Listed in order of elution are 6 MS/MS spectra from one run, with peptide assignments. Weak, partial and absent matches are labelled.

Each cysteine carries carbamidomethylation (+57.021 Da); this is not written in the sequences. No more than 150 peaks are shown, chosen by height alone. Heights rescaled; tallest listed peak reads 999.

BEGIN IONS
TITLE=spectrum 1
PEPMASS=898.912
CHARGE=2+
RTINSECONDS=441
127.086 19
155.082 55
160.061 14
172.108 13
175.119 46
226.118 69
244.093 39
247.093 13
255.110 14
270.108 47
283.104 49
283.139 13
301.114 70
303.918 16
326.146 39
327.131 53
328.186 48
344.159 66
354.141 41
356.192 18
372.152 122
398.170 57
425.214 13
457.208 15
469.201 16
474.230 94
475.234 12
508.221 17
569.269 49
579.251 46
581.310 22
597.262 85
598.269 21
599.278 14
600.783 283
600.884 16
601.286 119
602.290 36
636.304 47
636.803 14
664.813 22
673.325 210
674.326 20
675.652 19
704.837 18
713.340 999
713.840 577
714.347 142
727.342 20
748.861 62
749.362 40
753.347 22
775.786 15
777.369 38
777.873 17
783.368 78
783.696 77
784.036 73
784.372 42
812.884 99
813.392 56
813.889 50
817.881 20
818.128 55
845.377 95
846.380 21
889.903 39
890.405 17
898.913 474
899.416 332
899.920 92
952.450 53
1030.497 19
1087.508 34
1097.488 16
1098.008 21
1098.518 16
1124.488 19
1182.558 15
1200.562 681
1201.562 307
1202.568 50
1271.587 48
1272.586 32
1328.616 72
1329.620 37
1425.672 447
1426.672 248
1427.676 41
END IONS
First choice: GDAGAPGAP[Oxidation]GGKGDAGAP[Oxidation]GER
Probability correct: 75%
Ions assigned:
  127.086 int. PG-CO
  155.082 int. PG
  175.119 y_1
  226.118 int. GAP
  244.093 b_3
  283.104 b_4-H2O
  283.139 int. GAPG
  301.114 b_4
  344.159 y_3-NH3
  354.141 b_5-H2O
  356.192 int. P[Oxidation]GGK
  372.152 b_5
  457.208 y_4-NH3
  469.201 b_6
  474.230 y_4
  475.234 y_4 13C
  508.221 b_7-H2O
  569.269 a_8
  579.251 b_8-H2O
  597.262 b_8
  598.269 b_8 13C
  599.278 b_8 13C2
  600.783 y_13^2+
  601.286 y_13^2+ 13C
  636.304 y_14^2+
  636.803 y_14^2+ 13C
  664.813 y_15^2+
  673.325 y_7
  674.326 y_7 13C
  713.340 y_16^2+
  713.840 y_16^2+ 13C
  714.347 y_16^2+ 13C2
  748.861 y_17^2+
  749.362 y_17^2+ 13C
  777.369 y_18^2+
  777.873 y_18^2+ 13C
  812.884 y_19^2+
  813.392 y_19^2+ 13C
  813.889 y_19^2+ 13C2
  845.377 y_9
  846.380 y_9 13C
  889.903 p-H2O^2+
  890.405 p-H2O^2+ 13C
  898.913 p^2+
  899.416 p^2+ 13C
  899.920 p^2+ 13C2
  952.450 b_12
  1030.497 y_11
  1087.508 y_12
  1124.488 b_14
  1182.558 y_13-H2O
  1200.562 y_13
  1201.562 y_13 13C
  1202.568 y_13 13C2
  1271.587 y_14
  1272.586 y_14 13C
  1328.616 y_15
  1329.620 y_15 13C
  1425.672 y_16
  1426.672 y_16 13C
  1427.676 y_16 13C2

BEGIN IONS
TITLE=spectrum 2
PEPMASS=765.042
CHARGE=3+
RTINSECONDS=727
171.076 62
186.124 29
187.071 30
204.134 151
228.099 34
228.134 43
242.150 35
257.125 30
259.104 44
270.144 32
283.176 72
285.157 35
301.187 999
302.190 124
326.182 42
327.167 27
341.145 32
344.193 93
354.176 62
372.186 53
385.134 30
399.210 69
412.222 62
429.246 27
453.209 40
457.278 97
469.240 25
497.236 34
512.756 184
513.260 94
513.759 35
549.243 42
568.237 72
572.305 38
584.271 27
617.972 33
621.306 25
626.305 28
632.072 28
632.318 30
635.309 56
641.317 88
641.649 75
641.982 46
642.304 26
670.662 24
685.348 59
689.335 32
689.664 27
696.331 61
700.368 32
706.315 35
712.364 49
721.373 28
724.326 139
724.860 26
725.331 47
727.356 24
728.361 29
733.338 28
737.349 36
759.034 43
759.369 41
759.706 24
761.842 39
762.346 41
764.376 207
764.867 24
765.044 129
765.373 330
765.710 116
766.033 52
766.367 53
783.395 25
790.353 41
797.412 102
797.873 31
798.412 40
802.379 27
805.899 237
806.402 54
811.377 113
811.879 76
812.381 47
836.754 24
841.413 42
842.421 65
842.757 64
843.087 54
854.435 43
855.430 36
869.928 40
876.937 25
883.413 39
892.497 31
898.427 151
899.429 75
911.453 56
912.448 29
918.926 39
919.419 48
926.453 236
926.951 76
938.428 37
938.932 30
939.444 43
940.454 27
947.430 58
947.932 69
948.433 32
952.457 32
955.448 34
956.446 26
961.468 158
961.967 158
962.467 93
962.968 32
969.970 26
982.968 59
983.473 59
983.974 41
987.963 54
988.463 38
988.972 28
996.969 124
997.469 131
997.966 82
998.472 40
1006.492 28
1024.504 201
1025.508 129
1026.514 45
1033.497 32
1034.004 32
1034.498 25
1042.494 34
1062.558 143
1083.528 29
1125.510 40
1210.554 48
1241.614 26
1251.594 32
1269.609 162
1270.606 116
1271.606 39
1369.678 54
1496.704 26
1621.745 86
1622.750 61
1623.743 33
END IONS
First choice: GGLGSP[Oxidation]GP[Oxidation]KGDKGEP[Oxidation]GGPGADGVPGK
Probability correct: 60%
Ions assigned:
  171.076 int. P[Oxidation]G
  186.124 y_2-H2O
  187.071 int. GE
  204.134 y_2
  228.099 int. P[Oxidation]GG
  228.134 b_3
  242.150 int. P[Oxidation]K
  283.176 y_3-H2O
  285.157 b_4
  301.187 y_3
  302.190 y_3 13C
  341.145 int. PGAD
  344.193 a_5
  354.176 b_5-H2O
  372.186 b_5
  399.210 y_9^2+
  412.222 int. P[Oxidation]GP[Oxidation]K
  429.246 int. KGDK
  453.209 int. P[Oxidation]GGPGA
  457.278 y_5
  469.240 int. P[Oxidation]GP[Oxidation]KG
  497.236 int. PGADGV
  512.756 y_12^2+
  513.260 y_12^2+ 13C
  513.759 y_12^2+ 13C2
  572.305 y_6
  584.271 int. P[Oxidation]GP[Oxidation]KGD
  626.305 y_7-NH3
  635.309 b_14^2+
  689.335 y_23^3+
  689.664 y_23^3+ 13C
  700.368 y_8
  727.356 y_16^2+
  759.034 p-H2O^3+
  759.369 p-H2O^3+ 13C
  759.706 p-H2O^3+ 13C2
  765.044 p^3+
  765.373 p^3+ 13C
  765.710 p^3+ 13C2
  783.395 b_9
  797.412 y_9
  798.412 y_9 13C
  854.435 y_10
  911.453 y_11
  918.926 b_21^2+
  919.419 b_21^2+ 13C
  938.428 b_11-NH3
  947.430 b_22^2+
  947.932 b_22^2+ 13C
  948.433 b_22^2+ 13C2
  952.457 y_21-H2O^2+
  955.448 b_11
  956.446 b_11 13C
  961.468 y_21^2+
  961.967 y_21^2+ 13C
  962.467 y_21^2+ 13C2
  962.968 y_21^2+ 13C3
  987.963 b_23-H2O^2+
  988.463 b_23-H2O^2+ 13C
  988.972 b_23-H2O^2+ 13C2
  996.969 b_23^2+
  997.469 b_23^2+ 13C
  997.966 b_23^2+ 13C2
  998.472 b_23^2+ 13C3
  1006.492 y_12-H2O
  1024.504 y_12
  1025.508 y_12 13C
  1026.514 y_12 13C2
  1033.497 y_23^2+
  1034.004 y_23^2+ 13C
  1034.498 y_23^2+ 13C2
  1083.528 b_12
  1210.554 y_14
  1241.614 a_14
  1251.594 b_14-H2O
  1269.609 b_14
  1270.606 b_14 13C
  1271.606 b_14 13C2
  1496.704 b_17

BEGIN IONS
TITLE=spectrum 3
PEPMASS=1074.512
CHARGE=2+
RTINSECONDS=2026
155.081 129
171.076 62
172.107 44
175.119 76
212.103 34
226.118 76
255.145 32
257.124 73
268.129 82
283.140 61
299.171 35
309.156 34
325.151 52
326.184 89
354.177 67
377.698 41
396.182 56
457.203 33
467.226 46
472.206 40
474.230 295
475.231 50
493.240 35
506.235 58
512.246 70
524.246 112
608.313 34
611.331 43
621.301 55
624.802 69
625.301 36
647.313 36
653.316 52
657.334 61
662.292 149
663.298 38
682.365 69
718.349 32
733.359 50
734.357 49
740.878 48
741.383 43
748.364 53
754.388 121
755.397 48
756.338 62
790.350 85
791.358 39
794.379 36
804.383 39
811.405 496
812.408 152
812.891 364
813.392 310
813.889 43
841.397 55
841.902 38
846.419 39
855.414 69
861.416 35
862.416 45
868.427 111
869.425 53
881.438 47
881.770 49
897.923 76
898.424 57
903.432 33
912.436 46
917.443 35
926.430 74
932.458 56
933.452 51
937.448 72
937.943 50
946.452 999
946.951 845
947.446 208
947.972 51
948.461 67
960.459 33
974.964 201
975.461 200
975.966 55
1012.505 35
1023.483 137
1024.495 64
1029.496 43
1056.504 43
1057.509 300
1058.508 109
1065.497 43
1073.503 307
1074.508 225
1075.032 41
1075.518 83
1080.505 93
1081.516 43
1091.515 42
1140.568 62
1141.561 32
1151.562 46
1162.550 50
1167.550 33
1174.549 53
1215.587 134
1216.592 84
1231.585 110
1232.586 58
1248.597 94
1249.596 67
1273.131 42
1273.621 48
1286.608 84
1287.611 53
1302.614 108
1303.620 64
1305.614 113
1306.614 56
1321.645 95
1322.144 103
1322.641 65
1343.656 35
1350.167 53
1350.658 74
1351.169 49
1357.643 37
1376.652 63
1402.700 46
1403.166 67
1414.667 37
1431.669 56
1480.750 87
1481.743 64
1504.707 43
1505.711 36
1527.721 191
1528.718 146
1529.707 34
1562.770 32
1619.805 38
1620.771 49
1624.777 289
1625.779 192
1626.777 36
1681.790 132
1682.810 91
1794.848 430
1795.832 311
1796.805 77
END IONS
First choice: GAAGPP[Oxidation]GPP[Oxidation]GAAGTPGLQGMP[Oxidation]GER
Probability correct: 75%
Ions assigned:
  155.081 int. GP
  171.076 int. P[Oxidation]G
  172.107 a_3
  175.119 y_1
  226.118 int. AGP
  257.124 b_4
  268.129 int. GPP[Oxidation]
  299.171 int. GLQ
  325.151 int. GPP[Oxidation]G
  326.184 a_5
  354.177 b_5
  457.203 y_4-NH3
  467.226 b_6
  474.230 y_4
  475.231 y_4 13C
  506.235 b_7-H2O
  524.246 b_7
  621.301 b_8
  662.292 y_6
  663.298 y_6 13C
  790.350 y_7
  791.358 y_7 13C
  804.383 y_17-NH3^2+
  812.891 y_17^2+
  813.392 y_17^2+ 13C
  813.889 y_17^2+ 13C2
  841.397 y_18^2+
  841.902 y_18^2+ 13C
  862.416 b_11
  897.923 y_19^2+
  898.424 y_19^2+ 13C
  903.432 y_8
  937.448 y_20-H2O^2+
  937.943 y_20-H2O^2+ 13C
  946.452 y_20^2+
  946.951 y_20^2+ 13C
  947.446 y_20^2+ 13C2
  960.459 y_9
  974.964 y_21^2+
  975.461 y_21^2+ 13C
  975.966 y_21^2+ 13C2
  1057.509 y_10
  1058.508 y_10 13C
  1065.497 p-H2O^2+
  1074.508 p^2+
  1091.515 b_14
  1215.587 y_12
  1216.592 y_12 13C
  1286.608 y_13
  1287.611 y_13 13C
  1357.643 y_14
  1414.667 y_15
  1527.721 y_16
  1528.718 y_16 13C
  1624.777 y_17
  1625.779 y_17 13C
  1626.777 y_17 13C2
  1681.790 y_18
  1794.848 y_19

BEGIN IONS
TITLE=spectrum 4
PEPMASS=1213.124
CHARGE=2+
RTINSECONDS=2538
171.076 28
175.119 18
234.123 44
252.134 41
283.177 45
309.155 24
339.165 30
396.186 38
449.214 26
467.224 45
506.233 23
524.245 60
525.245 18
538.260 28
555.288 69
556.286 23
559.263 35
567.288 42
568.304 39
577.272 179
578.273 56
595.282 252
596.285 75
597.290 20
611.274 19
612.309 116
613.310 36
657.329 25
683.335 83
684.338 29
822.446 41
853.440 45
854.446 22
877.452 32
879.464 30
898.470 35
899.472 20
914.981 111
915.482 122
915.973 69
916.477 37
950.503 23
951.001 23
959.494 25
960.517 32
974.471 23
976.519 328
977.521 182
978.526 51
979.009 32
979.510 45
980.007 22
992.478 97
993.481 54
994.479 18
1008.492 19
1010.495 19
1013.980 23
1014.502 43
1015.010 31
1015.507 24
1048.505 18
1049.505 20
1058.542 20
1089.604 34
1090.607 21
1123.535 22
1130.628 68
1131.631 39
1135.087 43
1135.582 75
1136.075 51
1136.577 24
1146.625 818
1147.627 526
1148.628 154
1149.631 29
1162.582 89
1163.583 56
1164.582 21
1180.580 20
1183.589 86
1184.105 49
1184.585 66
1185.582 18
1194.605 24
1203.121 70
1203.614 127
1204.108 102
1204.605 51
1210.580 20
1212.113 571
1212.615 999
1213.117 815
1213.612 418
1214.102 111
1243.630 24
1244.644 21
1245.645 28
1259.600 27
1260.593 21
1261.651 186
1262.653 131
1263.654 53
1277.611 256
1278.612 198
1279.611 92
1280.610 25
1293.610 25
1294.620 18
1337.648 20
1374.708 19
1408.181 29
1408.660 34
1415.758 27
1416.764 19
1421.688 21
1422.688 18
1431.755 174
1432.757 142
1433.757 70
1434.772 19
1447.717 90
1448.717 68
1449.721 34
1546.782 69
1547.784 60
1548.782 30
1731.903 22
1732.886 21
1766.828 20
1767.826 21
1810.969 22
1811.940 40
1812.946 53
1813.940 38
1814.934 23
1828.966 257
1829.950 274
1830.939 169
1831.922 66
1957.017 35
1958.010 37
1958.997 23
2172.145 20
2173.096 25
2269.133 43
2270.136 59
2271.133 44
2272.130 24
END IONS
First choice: GPAGPSGPAGKDGRTGHPGTVGPAGIR with an M+1 precursor
Probability correct: 70%
Next best: GPAGPSGAPGKDGRTGHPGTVGPAGIR with an M+1 precursor [15%]
These differ by one swap of neighbours.
Ions assigned (first sequence):
  175.119 y_1
  449.214 b_6-H2O
  467.224 b_6
  506.233 b_7-H2O
  524.245 b_7
  525.245 b_7 13C
  877.452 b_11
  974.471 b_12-H2O
  979.510 y_21^2+
  980.007 y_21^2+ 13C
  992.478 b_12
  993.481 b_12 13C
  994.479 b_12 13C2
  1014.502 y_22-NH3^2+
  1015.010 y_22-NH3^2+ 13C
  1015.507 y_22-NH3^2+ 13C2
  1049.505 b_13
  1135.582 y_25^2+
  1136.075 y_25^2+ 13C
  1136.577 y_25^2+ 13C2
  1184.105 y_26^2+
  1203.614 p-H2O^2+
  1204.108 p-H2O^2+ 13C
  1204.605 p-H2O^2+ 13C2
  1415.758 y_15-NH3
  1416.764 y_15-NH3 13C
  1732.886 y_18

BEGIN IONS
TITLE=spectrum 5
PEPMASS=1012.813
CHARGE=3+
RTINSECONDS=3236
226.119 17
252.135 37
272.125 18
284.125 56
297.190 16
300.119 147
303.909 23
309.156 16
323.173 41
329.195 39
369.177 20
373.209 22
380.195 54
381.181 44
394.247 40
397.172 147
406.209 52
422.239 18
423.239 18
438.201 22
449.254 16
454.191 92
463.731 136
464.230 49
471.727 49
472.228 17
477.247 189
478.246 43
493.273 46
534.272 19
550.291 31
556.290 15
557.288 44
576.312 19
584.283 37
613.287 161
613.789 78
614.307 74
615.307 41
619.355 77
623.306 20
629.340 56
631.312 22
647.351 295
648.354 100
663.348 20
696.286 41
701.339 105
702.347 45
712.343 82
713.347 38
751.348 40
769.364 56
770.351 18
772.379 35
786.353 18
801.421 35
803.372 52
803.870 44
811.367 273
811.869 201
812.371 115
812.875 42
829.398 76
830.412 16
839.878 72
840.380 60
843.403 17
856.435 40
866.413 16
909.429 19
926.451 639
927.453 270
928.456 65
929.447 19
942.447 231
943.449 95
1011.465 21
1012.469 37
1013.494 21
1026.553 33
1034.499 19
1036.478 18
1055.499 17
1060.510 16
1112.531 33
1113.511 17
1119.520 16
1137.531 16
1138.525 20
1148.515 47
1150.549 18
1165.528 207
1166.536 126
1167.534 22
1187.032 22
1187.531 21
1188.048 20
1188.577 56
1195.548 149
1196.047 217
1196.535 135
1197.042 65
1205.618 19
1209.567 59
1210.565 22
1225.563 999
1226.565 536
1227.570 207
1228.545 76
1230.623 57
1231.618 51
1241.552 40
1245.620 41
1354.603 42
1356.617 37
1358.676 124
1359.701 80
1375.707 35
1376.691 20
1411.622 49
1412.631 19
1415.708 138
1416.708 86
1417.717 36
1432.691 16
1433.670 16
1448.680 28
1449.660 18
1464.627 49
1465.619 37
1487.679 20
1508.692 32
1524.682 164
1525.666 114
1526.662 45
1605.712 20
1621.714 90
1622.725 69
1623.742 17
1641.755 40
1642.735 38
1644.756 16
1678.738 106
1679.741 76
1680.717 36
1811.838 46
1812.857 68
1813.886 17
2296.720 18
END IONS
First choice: GLPGPPGAPGPQGFQGPP[Oxidation]GEP[Oxidation]GEPGASGPMGPR
Probability correct: 75%
Ions assigned:
  226.119 int. PQ
  252.135 int. PGP
  284.125 int. GEP
  300.119 int. P[Oxidation]GE
  309.156 int. GPPG
  323.173 int. PPGA
  329.195 y_3
  380.195 int. PGPQ
  394.247 a_5
  397.172 int. PP[Oxidation]GE
  406.209 int. PGPPG
  422.239 b_5
  454.191 int. P[Oxidation]GEPG
  463.731 y_10^2+
  464.230 y_10^2+ 13C
  477.247 int. PGPPGA
  478.246 int. PGPPGA 13C
  557.288 y_5
  576.312 b_7
  584.283 int. PGPQGF
  613.287 y_13^2+
  613.789 y_13^2+ 13C
  614.307 y_6
  615.307 y_6 13C
  619.355 a_8
  629.340 b_8-H2O
  647.351 b_8
  648.354 b_8 13C
  701.339 y_7
  702.347 y_7 13C
  772.379 y_8
  801.421 b_10
  811.367 y_17^2+
  811.869 y_17^2+ 13C
  812.371 y_17^2+ 13C2
  812.875 y_17^2+ 13C3
  829.398 y_9
  839.878 y_18^2+
  840.380 y_18^2+ 13C
  909.429 y_10-NH3
  926.451 y_10
  927.453 y_10 13C
  928.456 y_10 13C2
  1026.553 b_12
  1055.499 y_11
  1112.531 y_12
  1138.525 y_24-NH3^2+
  1187.032 y_25-NH3^2+
  1187.531 y_25-NH3^2+ 13C
  1195.548 y_25^2+
  1196.047 y_25^2+ 13C
  1225.563 y_13
  1226.565 y_13 13C
  1227.570 y_13 13C2
  1230.623 b_14
  1231.618 b_14 13C
  1354.603 y_14
  1356.617 y_29^2+
  1358.676 b_15
  1411.622 y_15
  1412.631 y_15 13C
  1415.708 b_16
  1416.708 b_16 13C
  1417.717 b_16 13C2
  1433.670 y_31^2+
  1524.682 y_16
  1621.714 y_17
  1622.725 y_17 13C
  1623.742 y_17 13C2
  1678.738 y_18
  1679.741 y_18 13C
  1811.838 b_20
  1812.857 b_20 13C

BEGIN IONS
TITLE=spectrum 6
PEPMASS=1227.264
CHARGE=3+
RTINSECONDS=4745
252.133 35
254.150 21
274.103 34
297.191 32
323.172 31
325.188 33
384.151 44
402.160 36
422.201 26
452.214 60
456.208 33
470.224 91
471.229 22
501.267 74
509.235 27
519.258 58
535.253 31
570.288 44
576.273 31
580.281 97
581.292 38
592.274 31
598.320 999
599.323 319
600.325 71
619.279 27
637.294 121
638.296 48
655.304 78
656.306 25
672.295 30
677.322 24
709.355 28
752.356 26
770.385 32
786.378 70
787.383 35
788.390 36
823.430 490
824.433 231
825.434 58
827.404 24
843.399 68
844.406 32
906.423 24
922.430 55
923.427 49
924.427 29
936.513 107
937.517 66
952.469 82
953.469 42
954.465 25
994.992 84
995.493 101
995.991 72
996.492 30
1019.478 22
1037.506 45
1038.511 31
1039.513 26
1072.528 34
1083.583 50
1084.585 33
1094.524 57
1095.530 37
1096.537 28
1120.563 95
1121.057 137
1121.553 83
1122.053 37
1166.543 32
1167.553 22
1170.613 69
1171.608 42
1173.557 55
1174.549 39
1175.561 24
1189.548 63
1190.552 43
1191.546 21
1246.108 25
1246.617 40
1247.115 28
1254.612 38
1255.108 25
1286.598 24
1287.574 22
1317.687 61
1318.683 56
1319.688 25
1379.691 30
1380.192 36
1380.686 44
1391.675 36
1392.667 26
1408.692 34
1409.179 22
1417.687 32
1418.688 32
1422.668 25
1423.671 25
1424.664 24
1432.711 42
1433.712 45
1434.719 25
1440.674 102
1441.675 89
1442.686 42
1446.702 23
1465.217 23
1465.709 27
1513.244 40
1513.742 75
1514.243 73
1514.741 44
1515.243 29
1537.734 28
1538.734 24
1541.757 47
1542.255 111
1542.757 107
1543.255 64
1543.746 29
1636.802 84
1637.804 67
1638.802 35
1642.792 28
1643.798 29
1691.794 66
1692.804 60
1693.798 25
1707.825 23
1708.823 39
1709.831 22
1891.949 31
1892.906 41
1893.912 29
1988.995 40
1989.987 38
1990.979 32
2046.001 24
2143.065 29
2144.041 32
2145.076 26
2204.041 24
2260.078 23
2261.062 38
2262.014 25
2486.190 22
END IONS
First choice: TGDAGPVGPP[Oxidation]GPPGPP[Oxidation]GPPGPPSAGFDFSFLPQPPQEK
Probability correct: 35%
Next best: TGDAGPVGPP[Oxidation]GPP[Oxidation]GPPGPPGPPSAGFDFSFLPQPPQEK [35%]
Localization is not certain.
Ions assigned (first sequence):
  252.133 int. GPP
  254.150 int. GPV
  274.103 b_3
  323.172 int. PQP
  325.188 int. AGPV
  384.151 b_5-H2O
  402.160 b_5
  422.201 int. P[Oxidation]GPPG
  452.214 int. PPQE
  501.267 y_4
  519.258 int. PP[Oxidation]GPPG
  580.281 b_7-H2O
  581.292 y_5-NH3
  598.320 y_5
  599.323 y_5 13C
  600.325 y_5 13C2
  637.294 b_8-H2O
  638.296 b_8-H2O 13C
  655.304 b_8
  656.306 b_8 13C
  677.322 int. PQPPQE
  709.355 y_6-NH3
  752.356 b_9
  823.430 y_7
  824.433 y_7 13C
  825.434 y_7 13C2
  922.430 b_11
  923.427 b_11 13C
  924.427 b_11 13C2
  936.513 y_8
  937.517 y_8 13C
  994.992 y_18^2+
  995.493 y_18^2+ 13C
  995.991 y_18^2+ 13C2
  996.492 y_18^2+ 13C3
  1019.478 b_12
  1083.583 y_9
  1084.585 y_9 13C
  1120.563 y_21^2+
  1121.057 y_21^2+ 13C
  1121.553 y_21^2+ 13C2
  1122.053 y_21^2+ 13C3
  1170.613 y_10
  1171.608 y_10 13C
  1173.557 b_14
  1317.687 y_11
  1318.683 y_11 13C
  1319.688 y_11 13C2
  1379.691 y_27^2+
  1380.192 y_27^2+ 13C
  1380.686 y_27^2+ 13C2
  1422.668 b_17-H2O
  1423.671 b_17-H2O 13C
  1424.664 b_17-H2O 13C2
  1432.711 y_12
  1433.712 y_12 13C
  1434.719 y_12 13C2
  1440.674 b_17
  1441.675 b_17 13C
  1442.686 b_17 13C2
  1513.244 y_30^2+
  1513.742 y_30^2+ 13C
  1514.243 y_30^2+ 13C2
  1514.741 y_30^2+ 13C3
  1537.734 b_18
  1538.734 b_18 13C
  1541.757 y_31^2+
  1542.255 y_31^2+ 13C
  1542.757 y_31^2+ 13C2
  1543.255 y_31^2+ 13C3
  1636.802 y_14
  1637.804 y_14 13C
  1638.802 y_14 13C2
  1691.794 b_20
  1692.804 b_20 13C
  1693.798 b_20 13C2
  1707.825 y_15
  1708.823 y_15 13C
  1709.831 y_15 13C2
  1891.949 y_17
  1988.995 y_18
  1989.987 y_18 13C
  1990.979 y_18 13C2
  2046.001 y_19
  2143.065 y_20

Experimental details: Sample: Homo sapiens. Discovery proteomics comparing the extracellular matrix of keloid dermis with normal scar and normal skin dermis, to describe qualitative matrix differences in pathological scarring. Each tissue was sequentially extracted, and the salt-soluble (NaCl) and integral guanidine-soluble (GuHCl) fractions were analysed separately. Conditions of this sample: material: dermis (de-epithelialized skin); extract: 4 M guanidine hydrochloride (integral ECM fraction). The proteins had been digested by trypsin. The measurements were made on Q Exactive.